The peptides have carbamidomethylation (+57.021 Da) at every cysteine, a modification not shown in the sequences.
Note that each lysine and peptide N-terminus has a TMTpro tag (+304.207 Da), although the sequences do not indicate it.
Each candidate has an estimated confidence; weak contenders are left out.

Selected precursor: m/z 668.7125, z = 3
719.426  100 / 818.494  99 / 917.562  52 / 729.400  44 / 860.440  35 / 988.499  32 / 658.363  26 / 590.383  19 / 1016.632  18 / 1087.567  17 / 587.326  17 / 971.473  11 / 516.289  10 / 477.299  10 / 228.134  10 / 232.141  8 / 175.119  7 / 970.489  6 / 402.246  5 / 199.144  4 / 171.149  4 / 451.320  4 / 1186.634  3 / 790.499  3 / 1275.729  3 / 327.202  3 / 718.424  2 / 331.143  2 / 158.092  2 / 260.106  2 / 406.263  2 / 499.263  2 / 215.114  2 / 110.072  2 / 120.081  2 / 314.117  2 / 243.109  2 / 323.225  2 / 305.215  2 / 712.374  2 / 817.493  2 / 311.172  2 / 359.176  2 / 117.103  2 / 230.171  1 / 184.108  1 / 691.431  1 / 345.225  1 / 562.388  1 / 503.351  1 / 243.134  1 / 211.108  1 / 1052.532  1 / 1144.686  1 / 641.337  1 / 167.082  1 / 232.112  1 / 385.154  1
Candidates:
* TAIEVVVQMAAANGIGR (0.99)
Modifications: only the fixed ones; Elemental formula: C80[13C]7H151N23[15N]2O26S; Calculated monoisotopic mass: 2003.1158 Da; Precursor error: -0.1 ppm; Bond coverage: 16 of 16; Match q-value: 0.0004; Observed mass: 2003.116 Da; Stretches of unproven order: none
Fragment ions:
- y1 +R, 175.119
- y2 +G, 232.141
- y3 +I, 345.225
- y4 +G, 402.246
- y5 +N, 516.289
- y6 +A, 587.326
- y7 +A, 658.363
- y8 +A, 729.400
- y9 +M, 860.440
- y10 +Q, 988.499
- y11 +V, 1087.567
- y12 +V, 1186.634
- b1 +T, 406.263
- b2 +A, 477.299
- b3 +I, 590.383
- b4 +E, 719.426
- b5 +V, 818.494
- b6 +V, 917.562
- b7 +V, 1016.632
- b8 +Q, 1144.686
- b9 +M, 1275.729
- y1-NH3, 158.092
- y2-NH3, 215.114
- y5-NH3, 499.263
- y7-NH3, 641.337
- y8-NH3, 712.374
- y10-NH3, 971.473
- a3, 562.388
- a4, 691.431
- a5, 790.499
- internal VV-CO, 171.149
- internal VV, 199.144
- internal VQ, 228.134
- internal QM-CO, 232.112
- internal ANG, 243.109
- internal IE, 243.134
- internal QM, 260.106
- internal VVQ, 327.202
- internal QMA, 331.143
- internal VQM, 359.176
- intact tag, 305.215

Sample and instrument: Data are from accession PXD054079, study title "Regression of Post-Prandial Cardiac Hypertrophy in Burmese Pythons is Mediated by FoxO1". The origin of the sample is Python bivittatus. Digested with trypsin. Instrument = Q Exactive HF-X. Fragment peaks have been charge-reduced to 1+ wherever their charge could be determined.